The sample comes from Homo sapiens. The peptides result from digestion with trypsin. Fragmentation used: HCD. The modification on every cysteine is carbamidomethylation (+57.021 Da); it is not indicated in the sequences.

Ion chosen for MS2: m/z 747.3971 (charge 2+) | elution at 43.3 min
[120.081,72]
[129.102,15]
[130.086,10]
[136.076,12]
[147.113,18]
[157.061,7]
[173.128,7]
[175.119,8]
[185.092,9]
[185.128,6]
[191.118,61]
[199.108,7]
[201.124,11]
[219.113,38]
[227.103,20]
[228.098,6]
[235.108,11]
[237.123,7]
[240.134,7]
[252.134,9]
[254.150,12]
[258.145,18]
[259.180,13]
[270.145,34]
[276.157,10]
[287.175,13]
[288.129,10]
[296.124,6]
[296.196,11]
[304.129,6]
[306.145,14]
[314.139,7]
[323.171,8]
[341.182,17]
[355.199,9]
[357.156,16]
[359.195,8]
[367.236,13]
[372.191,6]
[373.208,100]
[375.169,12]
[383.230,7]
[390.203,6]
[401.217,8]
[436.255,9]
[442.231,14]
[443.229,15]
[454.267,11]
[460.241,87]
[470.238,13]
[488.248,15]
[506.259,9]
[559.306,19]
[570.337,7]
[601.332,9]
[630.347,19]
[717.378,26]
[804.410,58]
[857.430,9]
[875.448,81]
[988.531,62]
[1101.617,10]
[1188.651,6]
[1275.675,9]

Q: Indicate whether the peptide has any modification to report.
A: The answer is no.

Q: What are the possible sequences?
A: AFSSLLASSAVSPEK
ID confidence: 99%

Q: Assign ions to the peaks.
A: 120.081 (imm F), 129.102 (y1-H2O+), 130.086 (y1-NH3+), 147.113 (y1+), 173.128 (SL-CO internal), 185.092 (SP internal), 185.128 (LA internal), 191.118 (a2+), 199.108 (PE-CO internal), 201.124 (SL internal), 219.113 (b2+), 227.103 (PE internal), 235.108 (FS internal), 258.145 (y2-H2O+), 276.157 (y2+), 306.145 (b3+), 355.199 (y3-H2O+), 359.195 (y7++), 373.208 (y3+), 375.169 (b4-H2O+), 442.231 (y4-H2O+), 460.241 (y4+), 488.248 (b5-H2O+), 506.259 (b5+), 559.306 (y5+), 601.332 (b6-H2O+), 630.347 (y6+), 717.378 (y7+), 804.410 (y8+), 857.430 (y9-H2O+), 875.448 (y9+), 988.531 (y10+), 1101.617 (y11+), 1188.651 (y12+), 1275.675 (y13+)